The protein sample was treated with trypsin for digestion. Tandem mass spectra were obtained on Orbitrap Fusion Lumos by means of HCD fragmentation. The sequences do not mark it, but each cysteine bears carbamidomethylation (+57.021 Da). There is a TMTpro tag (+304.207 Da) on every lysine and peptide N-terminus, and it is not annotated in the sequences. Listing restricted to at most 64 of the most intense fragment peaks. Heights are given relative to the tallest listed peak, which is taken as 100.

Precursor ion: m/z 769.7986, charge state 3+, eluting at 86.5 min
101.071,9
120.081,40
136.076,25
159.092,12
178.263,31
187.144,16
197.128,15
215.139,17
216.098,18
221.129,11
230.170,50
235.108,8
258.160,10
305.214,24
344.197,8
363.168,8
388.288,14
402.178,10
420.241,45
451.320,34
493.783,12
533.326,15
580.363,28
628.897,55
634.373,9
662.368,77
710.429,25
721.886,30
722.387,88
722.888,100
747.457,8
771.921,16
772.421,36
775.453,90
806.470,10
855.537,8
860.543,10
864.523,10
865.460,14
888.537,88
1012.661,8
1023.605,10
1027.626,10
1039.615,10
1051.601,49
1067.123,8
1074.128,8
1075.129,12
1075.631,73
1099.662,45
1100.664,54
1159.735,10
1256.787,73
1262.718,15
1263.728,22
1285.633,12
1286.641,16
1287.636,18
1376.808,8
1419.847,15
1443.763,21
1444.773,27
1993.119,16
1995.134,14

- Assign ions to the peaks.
  - 451.320: y1 +K
- 580.363: y2 +E
- 1012.661: y3 +K
- 1159.735: y4 +F
- 1256.787: y5 +P
- 628.897: y5++
- 1419.847: y6 +Y
- 710.429: y6++
- 420.241: b1 +D
- 533.326: b2 +L
- 662.368: b3 +E
- 775.453: b4 +L
- 888.537: b5 +L
- 1051.601: b6 +Y
- 864.523: b9++ +PFK
- 634.373: a3
- 747.457: a4
- 860.543: a5
- 1023.605: a6
- 806.470: int. PFKE
- 120.081: immonium F
- 136.076: immonium Y
- 305.214: intact tag

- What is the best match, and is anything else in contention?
  DLELLYPFKEK
Chance of being right: 99%

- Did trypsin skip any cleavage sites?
  The missed-cleavage count is 1, with no cut after K9.

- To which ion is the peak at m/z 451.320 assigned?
  The peak at m/z 451.320 is y1: the last residue (K), charge 1+.